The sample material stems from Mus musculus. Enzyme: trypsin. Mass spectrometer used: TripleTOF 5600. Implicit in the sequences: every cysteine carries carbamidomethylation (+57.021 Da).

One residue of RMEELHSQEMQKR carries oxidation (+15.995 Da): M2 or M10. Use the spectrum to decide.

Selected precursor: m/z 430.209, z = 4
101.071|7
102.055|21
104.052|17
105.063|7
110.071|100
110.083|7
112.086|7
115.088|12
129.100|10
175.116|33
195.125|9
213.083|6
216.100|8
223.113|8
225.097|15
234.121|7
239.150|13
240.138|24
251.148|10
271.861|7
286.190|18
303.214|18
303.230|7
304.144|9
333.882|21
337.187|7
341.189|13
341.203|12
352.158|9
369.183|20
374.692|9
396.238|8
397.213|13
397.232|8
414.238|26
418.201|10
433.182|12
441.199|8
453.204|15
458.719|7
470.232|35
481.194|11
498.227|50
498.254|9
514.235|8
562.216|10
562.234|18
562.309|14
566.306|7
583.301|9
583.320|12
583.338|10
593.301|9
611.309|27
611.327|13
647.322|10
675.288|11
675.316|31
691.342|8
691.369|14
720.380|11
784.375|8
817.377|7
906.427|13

M2 fits b4 at 562.234, y4 at 562.309 and b5 at 675.316; the alternative, M10, fails to. The modification sits at M2, so the peptide is RM(ox)EELHSQEMQKR.

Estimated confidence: confident
Fragment annotation: {"immonium Q": 101.071, "immonium E": 102.055, "immonium M": 104.052, "immonium H": 110.071, "immonium R-NH3": 112.086, "y1": 175.116, "y2-NH3": 286.190, "y2": 303.214, "b2": 304.144, "y3-NH3": 414.238, "b3": 433.182, "b7-H2O++": 441.199, "b8++": 514.235, "b4": 562.234, "y4": 562.309, "a5": 647.322, "b5": 675.316, "y5": 691.369}